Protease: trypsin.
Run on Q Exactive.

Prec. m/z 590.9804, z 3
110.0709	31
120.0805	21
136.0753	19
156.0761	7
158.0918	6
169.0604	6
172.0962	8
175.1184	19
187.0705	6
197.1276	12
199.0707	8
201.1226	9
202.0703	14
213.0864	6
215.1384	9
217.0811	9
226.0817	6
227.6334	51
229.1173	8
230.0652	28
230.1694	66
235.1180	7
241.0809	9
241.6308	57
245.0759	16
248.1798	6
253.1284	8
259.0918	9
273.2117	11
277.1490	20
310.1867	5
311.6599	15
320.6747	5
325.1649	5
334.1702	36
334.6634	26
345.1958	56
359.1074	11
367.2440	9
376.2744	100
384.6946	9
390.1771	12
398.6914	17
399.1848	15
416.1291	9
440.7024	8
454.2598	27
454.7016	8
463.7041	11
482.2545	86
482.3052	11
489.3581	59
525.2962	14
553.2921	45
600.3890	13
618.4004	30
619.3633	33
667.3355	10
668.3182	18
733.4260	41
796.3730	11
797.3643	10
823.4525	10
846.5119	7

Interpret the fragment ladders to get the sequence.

A neutral mass of 1769.919 Da follows from the precursor at m/z 590.9804 with charge 3+.

Starting from water plus a proton (19.018), the y series reads from the C-terminus:
y1 376.2744: +357.2566 = K(+229.16)
y2 489.3581: +113.0837 = L/I
y3 618.4004: +129.0423 = E
y4 733.4260: +115.0256 = D
y5 846.5119: +113.0859 = L/I
Beyond the last y ion, up to the whole peptide (MH+): 924.41 = an unassigned stretch

The b series goes from the N-terminus, and its starting value is a proton (1.007):
b1 345.1958: +344.1885 = D with the terminal +229.16
b2 482.2545: +137.0587 = H
b3 553.2921: +71.0376 = A
b4 667.3355: +114.0434 = N
b5 796.3730: +129.0375 = E

The complement of y 846.5119 lies 129.05 from b 796.3730: E

Calculated mass 1769.920 Da; matched peptide [+229.1629]-DHANEELDELK[+229.1629]. The mass differences alone cannot distinguish L from I.

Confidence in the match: near certain, 99%
Annotation: {"376.2744": "y1+", "489.3581": "y2+", "618.4004": "y3+", "733.4260": "y4+", "846.5119": "y5+", "345.1958": "b1+", "482.2545": "b2+", "241.6308": "b2++", "553.2921": "b3+", "277.1490": "b3++", "667.3355": "b4+", "334.1702": "b4++", "796.3730": "b5+", "398.6914": "b5++", "600.3890": "y3-H2O+", "325.1649": "b4-H2O++", "390.1771": "b5-NH3++", "454.7016": "b6-NH3++", "454.2598": "a2+", "525.2962": "a3+", "201.1226": "int(LD-CO)", "217.0811": "int(DE-CO)", "229.1173": "int(LD)", "241.0809": "int(EE-H2O)", "245.0759": "int(DE)", "259.0918": "int(EE)", "110.0709": "imm H", "230.1694": "tag ion"}